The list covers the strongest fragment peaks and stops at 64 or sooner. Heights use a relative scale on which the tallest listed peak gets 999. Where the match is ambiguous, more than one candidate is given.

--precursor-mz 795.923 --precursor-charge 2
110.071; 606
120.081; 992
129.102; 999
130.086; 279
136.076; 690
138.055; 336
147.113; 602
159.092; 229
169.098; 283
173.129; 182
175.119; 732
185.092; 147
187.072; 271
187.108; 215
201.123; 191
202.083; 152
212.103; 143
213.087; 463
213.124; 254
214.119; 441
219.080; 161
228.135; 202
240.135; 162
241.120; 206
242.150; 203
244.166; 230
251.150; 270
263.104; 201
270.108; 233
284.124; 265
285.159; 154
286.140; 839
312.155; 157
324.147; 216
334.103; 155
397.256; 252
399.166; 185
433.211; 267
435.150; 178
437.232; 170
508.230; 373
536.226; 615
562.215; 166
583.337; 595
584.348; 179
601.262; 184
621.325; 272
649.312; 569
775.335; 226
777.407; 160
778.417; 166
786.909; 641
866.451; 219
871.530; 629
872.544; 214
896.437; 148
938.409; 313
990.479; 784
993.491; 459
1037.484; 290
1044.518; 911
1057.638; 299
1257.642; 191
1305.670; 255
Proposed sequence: GDFDVSVPKVEGTLK
Assignment confidence: 0.90
Matched intensity: 29% | From protein: Neuroblast differentiation-associated protein AHNAK (AHNAK, Q09666) | Organism: Homo sapiens
What each peak is: 120.081 = imm(F) | 129.102 = y1-H2O | 130.086 = y1-NH3 | 147.113 = y1 | 286.140 = VEG internal | 435.150 = b4 | 786.909 = p-H2O++ | 871.530 = y8 | 1044.518 = b10 | 1057.638 = y10

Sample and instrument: The sample under study is from Homo sapiens. The sample: material: integrin adhesion complexes from keratinocytes; time: 72 h culture; extract: DTBP-crosslinked integrin adhesion complex isolation, in-gel trypsin digestion. Protease for the digest: trypsin. Acquisition instrument: Q Exactive HF.